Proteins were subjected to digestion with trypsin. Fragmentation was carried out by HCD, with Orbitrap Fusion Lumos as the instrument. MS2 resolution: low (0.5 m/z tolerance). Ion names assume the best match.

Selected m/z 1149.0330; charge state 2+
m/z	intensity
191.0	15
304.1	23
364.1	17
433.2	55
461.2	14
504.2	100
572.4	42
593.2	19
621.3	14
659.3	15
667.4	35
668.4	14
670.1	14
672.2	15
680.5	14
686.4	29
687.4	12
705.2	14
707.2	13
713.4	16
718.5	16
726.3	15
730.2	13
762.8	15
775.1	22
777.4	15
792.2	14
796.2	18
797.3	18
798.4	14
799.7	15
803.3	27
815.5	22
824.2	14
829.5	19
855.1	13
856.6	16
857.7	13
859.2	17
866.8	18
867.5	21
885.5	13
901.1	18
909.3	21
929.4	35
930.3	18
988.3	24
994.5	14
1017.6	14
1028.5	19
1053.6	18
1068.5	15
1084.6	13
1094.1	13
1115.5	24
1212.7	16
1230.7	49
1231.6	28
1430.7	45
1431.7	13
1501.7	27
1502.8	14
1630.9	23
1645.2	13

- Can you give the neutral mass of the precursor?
  2296.051 Da. Working: subtract the proton mass 1.00728 from the m/z, then multiply by 2.

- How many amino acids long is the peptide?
  21 residues long.

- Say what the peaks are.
  m/z 572.4: y6
m/z 686.4: y7
m/z 815.5: y8
m/z 929.4: y9
m/z 1028.5: y10
m/z 1115.5: y11
m/z 1230.7: y12
m/z 1430.7: y14
m/z 1501.7: y15
m/z 1630.9: y16
m/z 191.0: b1
m/z 304.1: b2
m/z 433.2: b3
m/z 504.2: b4
m/z 667.4: b5
m/z 796.2: b6
m/z 867.5: b7
m/z 687.4: y7 13C
m/z 930.3: y9 13C
m/z 1231.6: y12 13C
m/z 1431.7: y14 13C
m/z 1502.8: y15 13C

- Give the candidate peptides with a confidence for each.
    (+43.01)-FLEAYEASIDSVNENPAEGAK: probable, 90%

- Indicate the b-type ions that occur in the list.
  b1, b2, b3, b4, b5, b6 and b7.

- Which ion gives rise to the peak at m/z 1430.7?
  The ion y14 gives the peak at m/z 1430.7; it corresponds to the last 14 residues (SIDSVNENPAEGAK), charge 1+.

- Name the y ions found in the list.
  y6, y7, y8, y9, y10, y11, y12, y14, y15 and y16.